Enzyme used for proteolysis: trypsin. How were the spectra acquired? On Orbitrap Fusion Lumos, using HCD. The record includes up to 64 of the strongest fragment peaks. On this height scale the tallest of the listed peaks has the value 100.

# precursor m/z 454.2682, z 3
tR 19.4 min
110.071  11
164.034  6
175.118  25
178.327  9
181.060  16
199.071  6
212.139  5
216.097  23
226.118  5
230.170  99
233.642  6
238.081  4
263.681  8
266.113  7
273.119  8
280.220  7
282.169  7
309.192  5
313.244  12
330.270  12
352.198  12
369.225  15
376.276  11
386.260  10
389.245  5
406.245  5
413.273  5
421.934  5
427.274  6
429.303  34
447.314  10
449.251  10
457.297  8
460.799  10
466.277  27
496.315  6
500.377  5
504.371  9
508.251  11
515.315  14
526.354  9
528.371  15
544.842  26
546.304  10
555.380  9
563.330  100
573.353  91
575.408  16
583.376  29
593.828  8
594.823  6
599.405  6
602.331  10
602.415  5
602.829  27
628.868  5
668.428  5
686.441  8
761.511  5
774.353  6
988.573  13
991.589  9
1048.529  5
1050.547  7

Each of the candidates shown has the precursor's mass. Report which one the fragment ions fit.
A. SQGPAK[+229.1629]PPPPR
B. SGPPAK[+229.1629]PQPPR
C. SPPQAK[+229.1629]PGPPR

(A)
b and y ions matched to peaks: 12 for A, 2 for B and 2 for C.

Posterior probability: 99%
Fragment annotation: 563.330 -> y5; 230.170 -> cleaved tag; 573.353 -> y9++; 429.303 -> int AK[+229.1629]; 583.376 -> int GPAK[+229.1629]; 466.277 -> y4; 544.842 -> y8++; 175.118 -> y1; 216.097 -> b2; 369.225 -> y3; 352.198 -> y3-NH3; 449.251 -> y4-NH3; 546.304 -> y5-NH3; 460.799 -> y6++; 526.354 -> int PAK[+229.1629]; 273.119 -> b3; 282.169 -> y5++; 496.315 -> y7++; 199.071 -> b2-NH3; 233.642 -> y4++; 628.868 -> y10-NH3++; 226.118 -> int GPA